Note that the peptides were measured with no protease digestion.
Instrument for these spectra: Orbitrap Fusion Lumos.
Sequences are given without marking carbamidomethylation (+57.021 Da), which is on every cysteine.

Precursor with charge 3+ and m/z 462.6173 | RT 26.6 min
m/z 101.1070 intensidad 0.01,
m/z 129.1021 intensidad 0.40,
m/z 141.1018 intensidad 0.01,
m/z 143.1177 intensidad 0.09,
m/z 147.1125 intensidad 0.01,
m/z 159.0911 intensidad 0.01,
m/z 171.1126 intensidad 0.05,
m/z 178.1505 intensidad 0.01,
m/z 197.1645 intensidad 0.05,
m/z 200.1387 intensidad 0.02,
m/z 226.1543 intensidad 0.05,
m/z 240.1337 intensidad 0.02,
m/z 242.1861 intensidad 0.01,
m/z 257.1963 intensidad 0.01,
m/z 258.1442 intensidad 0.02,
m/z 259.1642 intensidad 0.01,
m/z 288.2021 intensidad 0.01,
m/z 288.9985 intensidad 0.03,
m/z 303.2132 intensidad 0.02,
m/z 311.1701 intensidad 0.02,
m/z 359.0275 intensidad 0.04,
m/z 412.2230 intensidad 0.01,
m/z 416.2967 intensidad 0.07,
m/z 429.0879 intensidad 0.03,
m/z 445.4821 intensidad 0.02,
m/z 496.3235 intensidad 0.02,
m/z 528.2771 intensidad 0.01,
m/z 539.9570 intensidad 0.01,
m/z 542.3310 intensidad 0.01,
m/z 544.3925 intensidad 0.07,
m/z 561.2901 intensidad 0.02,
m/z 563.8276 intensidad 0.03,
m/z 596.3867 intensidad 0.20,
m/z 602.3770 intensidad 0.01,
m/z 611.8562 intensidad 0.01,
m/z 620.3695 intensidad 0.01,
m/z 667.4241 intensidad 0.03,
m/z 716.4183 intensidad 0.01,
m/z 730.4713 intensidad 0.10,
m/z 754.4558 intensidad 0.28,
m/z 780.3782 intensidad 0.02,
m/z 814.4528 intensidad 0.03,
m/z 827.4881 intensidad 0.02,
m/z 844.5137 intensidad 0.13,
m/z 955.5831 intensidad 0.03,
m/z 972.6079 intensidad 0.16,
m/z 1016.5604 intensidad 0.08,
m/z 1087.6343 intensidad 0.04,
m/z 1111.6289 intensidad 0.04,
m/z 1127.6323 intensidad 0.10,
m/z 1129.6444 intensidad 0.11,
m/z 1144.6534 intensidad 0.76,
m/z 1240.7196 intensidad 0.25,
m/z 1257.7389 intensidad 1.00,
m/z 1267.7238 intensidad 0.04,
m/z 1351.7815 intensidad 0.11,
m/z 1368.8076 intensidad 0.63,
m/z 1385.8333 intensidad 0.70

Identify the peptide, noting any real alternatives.
KIGDKNWKIRK
Estimated probability: 0.99
Lower-ranked matches: -

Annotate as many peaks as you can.
a(1) 101.11; y(1)-H2O 129.10; b(3)-H2O^2 141.10; int(IG-CO) 143.12; y(1) 147.11; imm. W 159.09; int(IG) 171.11; y(3)-NH3^2 200.14; b(2) 242.19; y(2) 303.21; y(3) 416.30; b(5) 542.33; y(4) 544.39; y(9)-H2O^2 563.83; b(10)-NH3^2 611.86; b(10)^2 620.37; y(5) 730.47; y(6)-NH3 827.49; y(6) 844.51; y(7)-NH3 955.58; y(7) 972.61; y(8) 1087.63; y(9)-NH3 1127.63; y(9) 1144.65; y(10)-NH3 1240.72; y(10) 1257.74; precursor 1385.83

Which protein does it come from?
Cytoskeleton-associated protein 5 (CKAP5, Q14008), residues 868 to 878.

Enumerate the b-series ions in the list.
b2, b5 and b10.